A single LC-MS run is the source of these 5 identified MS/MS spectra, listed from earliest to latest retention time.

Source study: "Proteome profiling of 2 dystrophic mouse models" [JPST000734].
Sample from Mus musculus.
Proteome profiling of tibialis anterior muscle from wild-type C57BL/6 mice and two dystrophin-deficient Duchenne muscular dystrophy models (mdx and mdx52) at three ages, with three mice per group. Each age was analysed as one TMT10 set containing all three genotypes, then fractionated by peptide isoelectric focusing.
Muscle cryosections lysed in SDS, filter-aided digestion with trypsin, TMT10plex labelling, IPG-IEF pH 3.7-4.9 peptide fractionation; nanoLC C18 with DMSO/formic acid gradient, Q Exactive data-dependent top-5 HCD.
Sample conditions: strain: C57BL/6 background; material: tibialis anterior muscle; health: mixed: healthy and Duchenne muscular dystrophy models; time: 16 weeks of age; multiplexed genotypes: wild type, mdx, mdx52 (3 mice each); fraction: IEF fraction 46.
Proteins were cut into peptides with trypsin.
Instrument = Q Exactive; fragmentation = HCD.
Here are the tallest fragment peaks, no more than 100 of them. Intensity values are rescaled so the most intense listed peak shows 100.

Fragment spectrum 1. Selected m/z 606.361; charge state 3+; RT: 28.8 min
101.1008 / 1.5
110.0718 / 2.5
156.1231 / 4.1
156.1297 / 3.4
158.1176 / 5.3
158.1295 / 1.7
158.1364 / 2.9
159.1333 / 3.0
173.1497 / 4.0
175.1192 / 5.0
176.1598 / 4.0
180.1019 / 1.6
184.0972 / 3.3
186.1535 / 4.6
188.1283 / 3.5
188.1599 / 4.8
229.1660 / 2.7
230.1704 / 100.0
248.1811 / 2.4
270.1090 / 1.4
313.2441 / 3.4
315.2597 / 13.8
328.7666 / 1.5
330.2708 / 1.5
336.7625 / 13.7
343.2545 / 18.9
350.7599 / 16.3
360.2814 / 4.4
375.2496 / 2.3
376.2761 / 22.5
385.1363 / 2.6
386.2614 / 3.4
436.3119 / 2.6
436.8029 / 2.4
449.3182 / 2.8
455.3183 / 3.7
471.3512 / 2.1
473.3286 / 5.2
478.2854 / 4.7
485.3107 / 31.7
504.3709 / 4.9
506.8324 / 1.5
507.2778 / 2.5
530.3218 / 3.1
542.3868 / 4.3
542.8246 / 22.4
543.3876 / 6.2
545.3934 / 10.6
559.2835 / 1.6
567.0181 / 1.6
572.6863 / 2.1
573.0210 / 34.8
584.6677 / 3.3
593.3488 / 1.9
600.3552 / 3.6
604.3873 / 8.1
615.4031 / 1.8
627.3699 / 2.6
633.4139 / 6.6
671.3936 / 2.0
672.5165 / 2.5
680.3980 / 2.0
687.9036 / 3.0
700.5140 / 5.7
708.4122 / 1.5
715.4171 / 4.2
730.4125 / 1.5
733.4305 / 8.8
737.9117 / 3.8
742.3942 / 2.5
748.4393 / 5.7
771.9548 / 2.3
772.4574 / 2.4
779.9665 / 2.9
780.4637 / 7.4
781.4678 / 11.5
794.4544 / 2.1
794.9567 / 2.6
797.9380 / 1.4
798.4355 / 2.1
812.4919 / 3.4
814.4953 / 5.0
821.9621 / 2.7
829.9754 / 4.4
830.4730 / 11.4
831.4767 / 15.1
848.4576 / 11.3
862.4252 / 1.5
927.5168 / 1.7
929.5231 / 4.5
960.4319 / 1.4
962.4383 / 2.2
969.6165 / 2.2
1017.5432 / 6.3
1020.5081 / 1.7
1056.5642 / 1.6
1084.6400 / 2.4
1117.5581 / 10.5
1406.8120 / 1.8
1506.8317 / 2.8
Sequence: [TMT6plex]-IK[TMT6plex]PGDDEK[Succinyl]K[TMT6plex]
P(correct): 90%
Other contenders: none
Modified residues: a TMT 6/10/11-plex tag on the N-terminus, a TMT 6/10/11-plex tag on K2, succinylation on K8 and a TMT 6/10/11-plex tag on K9
Calculated mass: 1816.0551 Da
Cleavages seen: 7 of 8
Order not shown by the fragments: G4-D5
What each peak is:
ion	m/z
cleaved tag	230.1704
int PGD	270.1090
a1	315.2597
b1	343.2545
b2²⁺	350.7599
y1	376.2761
int PGDD	385.1363
b5²⁺	485.3107
b6²⁺	542.8246
y7²⁺	559.2835
p-H2O³⁺	600.3552
y2	604.3873
int K[TMT6plex]PGD	627.3699
a2	672.5165
b2	700.5140
y3-H2O	715.4171
y3	733.4305
y8²⁺	737.9117
y4	848.4576
b5	969.6165
y6	1020.5081
b6	1084.6400
y7	1117.5581

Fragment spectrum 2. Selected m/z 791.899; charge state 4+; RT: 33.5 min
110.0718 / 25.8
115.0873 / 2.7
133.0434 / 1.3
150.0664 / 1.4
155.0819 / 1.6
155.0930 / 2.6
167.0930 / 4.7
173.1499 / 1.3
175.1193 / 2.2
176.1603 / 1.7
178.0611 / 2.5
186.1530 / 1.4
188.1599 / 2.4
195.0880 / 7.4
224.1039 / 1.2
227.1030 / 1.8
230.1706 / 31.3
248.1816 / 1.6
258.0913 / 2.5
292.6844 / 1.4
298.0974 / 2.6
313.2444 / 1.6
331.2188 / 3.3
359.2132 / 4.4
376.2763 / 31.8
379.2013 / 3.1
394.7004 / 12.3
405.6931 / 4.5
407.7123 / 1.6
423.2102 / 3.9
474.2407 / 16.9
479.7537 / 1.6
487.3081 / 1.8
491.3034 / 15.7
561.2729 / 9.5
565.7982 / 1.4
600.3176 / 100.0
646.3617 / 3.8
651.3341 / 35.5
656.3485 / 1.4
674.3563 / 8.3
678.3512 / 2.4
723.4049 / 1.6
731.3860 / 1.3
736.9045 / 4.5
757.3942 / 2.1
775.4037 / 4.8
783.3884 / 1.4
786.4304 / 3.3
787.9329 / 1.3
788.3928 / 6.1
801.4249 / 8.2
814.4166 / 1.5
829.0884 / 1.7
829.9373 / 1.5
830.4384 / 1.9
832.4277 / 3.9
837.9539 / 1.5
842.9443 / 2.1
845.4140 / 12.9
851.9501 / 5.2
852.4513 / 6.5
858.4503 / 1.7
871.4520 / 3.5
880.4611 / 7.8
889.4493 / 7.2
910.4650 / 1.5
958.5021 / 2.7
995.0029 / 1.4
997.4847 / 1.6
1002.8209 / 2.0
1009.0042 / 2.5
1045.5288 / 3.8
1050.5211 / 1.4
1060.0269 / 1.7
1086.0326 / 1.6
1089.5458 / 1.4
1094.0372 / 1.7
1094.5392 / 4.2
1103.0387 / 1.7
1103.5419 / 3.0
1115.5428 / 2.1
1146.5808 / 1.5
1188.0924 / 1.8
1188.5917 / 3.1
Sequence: [TMT6plex]-EDSLTGGPEK[TMT6plex]ETGPC[Carbamidomethyl]TSLGHC[Carbamidomethyl]DK[TMT6plex] as its M+2 isotope
P(correct): 99%
Other contenders: none
Modified residues: a TMT 6/10/11-plex tag on the N-terminus, a TMT 6/10/11-plex tag on K10, carbamidomethylation on C15, carbamidomethylation on C21 and a TMT 6/10/11-plex tag on K23
Calculated mass: 3161.5578 Da
Cleavages seen: 20 of 22
Order not shown by the fragments: P8-E9, P14-C15
What each peak is:
ion	m/z
Imm-H	110.0718
Imm-C(cam)	133.0434
int GP	155.0819
int GH-CO	167.0930
int GH	195.0880
int PE	227.1030
cleaved tag	230.1706
int PC[Carbamidomethyl]	258.0913
int HC[Carbamidomethyl]	298.0974
a1	331.2188
b1	359.2132
y1	376.2763
y4²⁺	394.7004
y5²⁺	423.2102
b2	474.2407
y6²⁺	479.7537
int EK[TMT6plex]	487.3081
y2	491.3034
b3	561.2729
a4	646.3617
y3	651.3341
b4-H2O	656.3485
b4	674.3563
b10²⁺	736.9045
b5-H2O	757.3942
b5	775.4037
y4	788.3928
b11²⁺	801.4249
b6-H2O	814.4166
b6	832.4277
b12-H2O²⁺	842.9443
y5	845.4140
b12²⁺	851.9501
b12²⁺+i	852.4513
b13²⁺	880.4611
b7	889.4493
y6	958.5021
b15²⁺	1009.0042
y7	1045.5288
b16-H2O²⁺	1050.5211
b17-H2O²⁺	1094.0372
b17-NH3²⁺	1094.5392
b17²⁺	1103.0387
b17²⁺+i	1103.5419
b9	1115.5428
y8	1146.5808
b19²⁺	1188.0924
b19²⁺+i	1188.5917

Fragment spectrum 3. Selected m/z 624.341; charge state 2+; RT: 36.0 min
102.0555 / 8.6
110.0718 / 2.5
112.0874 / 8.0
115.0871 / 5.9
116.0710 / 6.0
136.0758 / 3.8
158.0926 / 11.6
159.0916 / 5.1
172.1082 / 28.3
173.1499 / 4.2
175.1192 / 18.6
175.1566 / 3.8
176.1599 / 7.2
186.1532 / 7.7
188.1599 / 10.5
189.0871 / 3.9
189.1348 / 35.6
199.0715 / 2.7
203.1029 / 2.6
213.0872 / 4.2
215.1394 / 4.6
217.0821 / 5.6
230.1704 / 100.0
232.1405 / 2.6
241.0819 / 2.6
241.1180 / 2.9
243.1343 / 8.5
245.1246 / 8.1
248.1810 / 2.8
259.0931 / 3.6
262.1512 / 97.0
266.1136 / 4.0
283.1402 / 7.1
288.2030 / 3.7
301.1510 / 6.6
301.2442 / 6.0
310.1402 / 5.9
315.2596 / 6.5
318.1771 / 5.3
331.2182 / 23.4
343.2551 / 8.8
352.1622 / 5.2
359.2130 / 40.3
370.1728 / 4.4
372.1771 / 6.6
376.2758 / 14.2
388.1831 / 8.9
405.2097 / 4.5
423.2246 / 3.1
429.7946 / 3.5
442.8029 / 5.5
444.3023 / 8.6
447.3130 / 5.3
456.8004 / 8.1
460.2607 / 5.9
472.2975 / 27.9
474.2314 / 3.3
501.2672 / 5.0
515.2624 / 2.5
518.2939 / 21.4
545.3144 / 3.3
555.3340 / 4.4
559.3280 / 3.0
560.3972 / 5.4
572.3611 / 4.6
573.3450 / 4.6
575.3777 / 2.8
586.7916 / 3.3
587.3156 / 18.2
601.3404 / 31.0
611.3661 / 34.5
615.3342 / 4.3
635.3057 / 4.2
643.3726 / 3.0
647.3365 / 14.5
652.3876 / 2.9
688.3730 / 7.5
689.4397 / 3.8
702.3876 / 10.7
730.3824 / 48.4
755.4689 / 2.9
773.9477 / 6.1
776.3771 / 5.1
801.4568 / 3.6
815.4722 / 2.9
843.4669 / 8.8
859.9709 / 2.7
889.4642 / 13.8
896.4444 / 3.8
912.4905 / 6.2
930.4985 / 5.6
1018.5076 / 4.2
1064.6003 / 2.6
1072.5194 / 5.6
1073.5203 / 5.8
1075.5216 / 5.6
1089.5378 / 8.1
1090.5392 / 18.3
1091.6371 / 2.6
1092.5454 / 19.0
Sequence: [TMT6plex]-ELEEISE[Methyl]R
P(correct): 85%
Other contenders: anything else (15%)
Modified residues: a TMT 6/10/11-plex tag on the N-terminus and methylation on E7
Calculated mass: 1246.6608 Da
Cleavages seen: 7 of 7
Order not shown by the fragments: none
What each peak is:
ion	m/z
Imm-E	102.0555
Imm-R-NH3	112.0874
y1-NH3	158.0926
y1	175.1192
cleaved tag	230.1704
y2-NH3	301.1510
y2	318.1771
a1	331.2182
b1	359.2130
int LEE	372.1771
y3-NH3	388.1831
y3	405.2097
a2	444.3023
b2	472.2975
y4-NH3	501.2672
y4	518.2939
a3	573.3450
b3	601.3404
p-H2O²⁺	615.3342
y5	647.3365
a4	702.3876
b4	730.3824
y6	776.3771
a5	815.4722
b5	843.4669
y7	889.4642
b6-H2O	912.4905
b6	930.4985

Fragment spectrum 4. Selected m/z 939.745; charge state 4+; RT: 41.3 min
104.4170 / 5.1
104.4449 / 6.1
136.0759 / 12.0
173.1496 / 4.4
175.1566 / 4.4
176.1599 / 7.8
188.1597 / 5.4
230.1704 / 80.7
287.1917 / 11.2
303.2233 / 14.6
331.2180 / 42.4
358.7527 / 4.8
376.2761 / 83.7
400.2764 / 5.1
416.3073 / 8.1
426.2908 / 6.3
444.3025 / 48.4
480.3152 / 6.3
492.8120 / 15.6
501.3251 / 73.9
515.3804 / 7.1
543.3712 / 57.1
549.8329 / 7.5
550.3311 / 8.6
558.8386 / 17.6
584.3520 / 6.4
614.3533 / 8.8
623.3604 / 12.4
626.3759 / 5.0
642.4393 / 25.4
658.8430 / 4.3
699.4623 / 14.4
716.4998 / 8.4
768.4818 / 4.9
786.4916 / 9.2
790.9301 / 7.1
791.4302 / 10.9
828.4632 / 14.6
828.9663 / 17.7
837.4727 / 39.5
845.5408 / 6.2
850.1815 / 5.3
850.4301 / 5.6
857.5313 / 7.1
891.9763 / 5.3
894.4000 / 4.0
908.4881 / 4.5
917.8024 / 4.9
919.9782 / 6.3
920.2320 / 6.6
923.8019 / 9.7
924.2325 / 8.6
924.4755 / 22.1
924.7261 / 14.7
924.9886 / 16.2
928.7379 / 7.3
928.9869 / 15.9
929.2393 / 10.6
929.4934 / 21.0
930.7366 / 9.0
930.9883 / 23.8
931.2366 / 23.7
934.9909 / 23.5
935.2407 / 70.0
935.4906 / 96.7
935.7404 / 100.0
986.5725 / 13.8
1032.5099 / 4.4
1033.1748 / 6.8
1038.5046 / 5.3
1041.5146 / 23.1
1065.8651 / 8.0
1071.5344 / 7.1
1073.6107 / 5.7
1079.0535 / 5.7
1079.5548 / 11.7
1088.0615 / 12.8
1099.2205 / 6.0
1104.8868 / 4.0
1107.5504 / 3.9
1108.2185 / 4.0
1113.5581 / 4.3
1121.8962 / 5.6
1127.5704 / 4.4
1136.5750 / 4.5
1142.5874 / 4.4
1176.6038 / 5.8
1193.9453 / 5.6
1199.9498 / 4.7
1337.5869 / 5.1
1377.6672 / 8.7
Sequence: [TMT6plex]-TLVVGSAESYTSRPSDSDVSLEEDREALRK[TMT6plex] as its M+1 isotope
P(correct): 99%
Other contenders: none
Modified residues: a TMT 6/10/11-plex tag on the N-terminus and a TMT 6/10/11-plex tag on K30
Calculated mass: 3753.9427 Da
Cleavages seen: 17 of 29
Order not shown by the fragments: Y10-R13, P14-D18, V19-E22, A27-R29
What each peak is:
ion	m/z
Imm-Y	136.0759
cleaved tag	230.1704
a1	303.2233
b1	331.2180
y4²⁺	358.7527
y1	376.2761
a2	416.3073
b2-H2O	426.2908
b2	444.3025
y6-NH3²⁺	492.8120
y6²⁺	501.3251
a3	515.3804
b3	543.3712
y7-H2O²⁺	549.8329
y7-NH3²⁺	550.3311
y7²⁺	558.8386
y8-H2O²⁺	614.3533
y8²⁺	623.3604
b4	642.4393
b5	699.4623
y4	716.4998
b6-H2O	768.4818
b6	786.4916
b13²⁺	790.9301
b13²⁺+i	791.4302
y12-H2O²⁺	828.4632
y12-NH3²⁺	828.9663
y12²⁺	837.4727
y5	845.5408
b7	857.5313
y22³⁺	923.8019
y14-H2O²⁺	929.4934
p-H2O⁴⁺	934.9909
p-NH3⁴⁺	935.2407
p-NH3⁴⁺+i	935.4906
p-NH3⁴⁺+2i	935.7404
b8	986.5725
b18-H2O²⁺	1032.5099
y26³⁺	1038.5046
b18²⁺	1041.5146
y27³⁺	1071.5344
b9	1073.6107
y17-H2O²⁺	1079.0535
y17-NH3²⁺	1079.5548
y17²⁺	1088.0615
b24²⁺	1377.6672

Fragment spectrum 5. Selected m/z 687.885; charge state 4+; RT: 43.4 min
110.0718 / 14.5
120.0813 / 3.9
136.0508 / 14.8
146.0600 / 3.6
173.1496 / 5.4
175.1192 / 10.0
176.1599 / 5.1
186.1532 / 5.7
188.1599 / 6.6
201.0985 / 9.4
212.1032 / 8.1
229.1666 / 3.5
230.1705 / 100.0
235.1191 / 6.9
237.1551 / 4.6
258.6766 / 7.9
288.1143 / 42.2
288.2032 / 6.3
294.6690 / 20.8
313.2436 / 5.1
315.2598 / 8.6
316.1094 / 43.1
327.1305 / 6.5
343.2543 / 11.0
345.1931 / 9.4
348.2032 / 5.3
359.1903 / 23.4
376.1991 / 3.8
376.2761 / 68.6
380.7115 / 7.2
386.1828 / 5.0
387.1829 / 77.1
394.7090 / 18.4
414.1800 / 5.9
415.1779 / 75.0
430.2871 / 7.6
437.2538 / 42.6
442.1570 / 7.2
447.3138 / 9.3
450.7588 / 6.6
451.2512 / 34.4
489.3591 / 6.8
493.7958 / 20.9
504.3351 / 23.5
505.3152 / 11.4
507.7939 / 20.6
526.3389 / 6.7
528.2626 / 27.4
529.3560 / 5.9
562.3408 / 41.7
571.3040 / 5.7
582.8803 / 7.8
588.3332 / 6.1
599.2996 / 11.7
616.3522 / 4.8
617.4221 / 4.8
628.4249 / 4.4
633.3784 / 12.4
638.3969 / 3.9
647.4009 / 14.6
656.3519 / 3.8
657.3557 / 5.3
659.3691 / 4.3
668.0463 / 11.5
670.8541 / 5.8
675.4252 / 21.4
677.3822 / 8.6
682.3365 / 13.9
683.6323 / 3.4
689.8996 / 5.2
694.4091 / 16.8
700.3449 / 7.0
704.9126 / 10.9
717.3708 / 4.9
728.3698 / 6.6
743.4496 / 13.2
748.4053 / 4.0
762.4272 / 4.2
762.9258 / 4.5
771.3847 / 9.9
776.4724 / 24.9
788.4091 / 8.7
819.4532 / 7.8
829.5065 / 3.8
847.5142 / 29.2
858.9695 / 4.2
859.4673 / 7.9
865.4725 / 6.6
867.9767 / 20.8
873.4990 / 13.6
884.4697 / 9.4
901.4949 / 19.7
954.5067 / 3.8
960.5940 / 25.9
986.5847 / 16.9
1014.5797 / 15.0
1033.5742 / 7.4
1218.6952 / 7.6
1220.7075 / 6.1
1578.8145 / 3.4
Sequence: [TMT6plex]-SRDEALLPNDDELK[TMT6plex]W[Trp->Kynurenin]GAK[TMT6plex]
P(correct): 90%
Other contenders: none
Modified residues: a TMT 6/10/11-plex tag on the N-terminus, a TMT 6/10/11-plex tag on K14, oxidation to kynurenine on W15 and a TMT 6/10/11-plex tag on K18
Calculated mass: 2747.5062 Da
Cleavages seen: 16 of 17
Order not shown by the fragments: S1-R2
What each peak is:
ion	m/z
cleaved tag	230.1705
b2²⁺	237.1551
b3²⁺	294.6690
int PND	327.1305
b4²⁺	359.1903
y1	376.2761
b5²⁺	394.7090
y2-NH3	430.2871
int PNDD	442.1570
y2	447.3138
b6²⁺	451.2512
y3	504.3351
b7²⁺	507.7939
y5²⁺	526.3389
b3-NH3	571.3040
y6²⁺	582.8803
b3	588.3332
y7-H2O²⁺	638.3969
y7²⁺	647.4009
b10²⁺	670.8541
y4-NH3	677.3822
p-NH3⁴⁺	683.6323
y4	694.4091
b4-NH3	700.3449
y8²⁺	704.9126
b4	717.3708
b11²⁺	728.3698
y9²⁺	762.4272
y9²⁺+i	762.9258
b5-NH3	771.3847
b5	788.4091
y10²⁺	819.4532
y11-H2O²⁺	858.9695
y11-NH3²⁺	859.4673
y11²⁺	867.9767
a6	873.4990
b6-NH3	884.4697
b6	901.4949
a7	986.5847
b7	1014.5797